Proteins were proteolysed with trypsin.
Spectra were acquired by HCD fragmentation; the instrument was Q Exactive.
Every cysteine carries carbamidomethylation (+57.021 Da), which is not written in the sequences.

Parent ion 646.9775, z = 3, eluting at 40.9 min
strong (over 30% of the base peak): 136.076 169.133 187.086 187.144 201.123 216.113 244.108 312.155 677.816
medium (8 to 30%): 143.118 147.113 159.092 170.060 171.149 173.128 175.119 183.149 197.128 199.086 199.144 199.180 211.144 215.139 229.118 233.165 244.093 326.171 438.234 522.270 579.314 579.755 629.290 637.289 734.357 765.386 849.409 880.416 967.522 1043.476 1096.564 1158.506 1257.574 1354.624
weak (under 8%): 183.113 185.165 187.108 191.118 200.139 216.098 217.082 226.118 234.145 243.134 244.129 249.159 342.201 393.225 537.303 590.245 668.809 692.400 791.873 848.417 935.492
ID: GWLDLPVDYDKDEFAR 99%
Modifications: none | Elemental formula: C89H127N21O28 | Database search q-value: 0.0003
Matched peaks:
175.119  y1
393.225  y3
522.270  y4
637.289  y5
765.386  y6
880.416  y7
1043.476  y8
1158.506  y9
579.755  y9^2+
1257.574  y10
629.290  y10^2+
1354.624  y11
677.816  y11^2+
734.357  y12^2+
791.873  y13^2+
848.417  y14^2+
244.108  b2
668.809  y11-H2O^2+
216.113  a2
169.133  int PV-CO
183.149  int LP-CO
197.128  int PV
201.123  int LD-CO
211.144  int LP
229.118  int LD
244.129  int DK
312.155  int PVD
326.171  int DLP
342.201  int LDL
590.245  int PVDYD
136.076  immonium Y
159.092  immonium W